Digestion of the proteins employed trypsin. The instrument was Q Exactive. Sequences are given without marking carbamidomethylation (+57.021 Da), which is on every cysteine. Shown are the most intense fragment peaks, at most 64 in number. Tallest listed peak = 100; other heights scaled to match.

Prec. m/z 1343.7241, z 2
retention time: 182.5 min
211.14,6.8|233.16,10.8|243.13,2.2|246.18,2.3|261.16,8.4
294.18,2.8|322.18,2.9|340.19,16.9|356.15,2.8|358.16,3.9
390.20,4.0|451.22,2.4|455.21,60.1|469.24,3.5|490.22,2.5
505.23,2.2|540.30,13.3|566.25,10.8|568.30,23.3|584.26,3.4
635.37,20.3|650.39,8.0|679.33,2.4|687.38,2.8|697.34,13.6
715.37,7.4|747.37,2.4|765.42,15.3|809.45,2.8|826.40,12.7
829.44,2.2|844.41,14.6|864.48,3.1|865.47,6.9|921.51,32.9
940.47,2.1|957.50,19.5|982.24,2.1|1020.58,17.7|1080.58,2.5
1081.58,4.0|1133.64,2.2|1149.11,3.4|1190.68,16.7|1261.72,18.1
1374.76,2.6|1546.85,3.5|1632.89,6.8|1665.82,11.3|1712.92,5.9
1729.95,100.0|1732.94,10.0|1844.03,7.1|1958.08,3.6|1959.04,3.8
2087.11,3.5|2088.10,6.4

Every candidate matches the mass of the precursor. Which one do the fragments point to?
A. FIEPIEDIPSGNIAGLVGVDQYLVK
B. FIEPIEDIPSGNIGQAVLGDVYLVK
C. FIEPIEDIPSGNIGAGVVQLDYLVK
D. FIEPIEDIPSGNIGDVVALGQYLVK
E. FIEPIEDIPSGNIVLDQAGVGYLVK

Answer: A
b and y ions matched: 19 for A, 12 for B, 13 for C, 13 for D and 12 for E.

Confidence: 0.99
Peak annotations: 211.14 is internal-PI; 233.16 is a2+; 243.13 is internal-IE; 246.18 is y2+; 261.16 is b2+; 322.18 is internal-IEP-H2O; 340.19 is internal-IEP; 356.15 is internal-PSGN; 358.16 is internal-IED; 390.20 is b3+; 455.21 is internal-PIED; 469.24 is b4-H2O+; 568.30 is internal-PIEDI; 650.39 is y5+; 765.42 is y6+; 826.40 is b7-H2O+; 844.41 is b7+; 864.48 is y7+; 865.47 is y17++; 921.51 is y8+; 957.50 is b8+; 1020.58 is y9+; 1133.64 is y10+; 1149.11 is y22++; 1190.68 is y11+; 1261.72 is y12+; 1632.89 is y16+; 1712.92 is y17-NH3+; 1729.95 is y17+; 1958.08 is y19+; 2087.11 is y20+; 2088.10 is y20+ isotope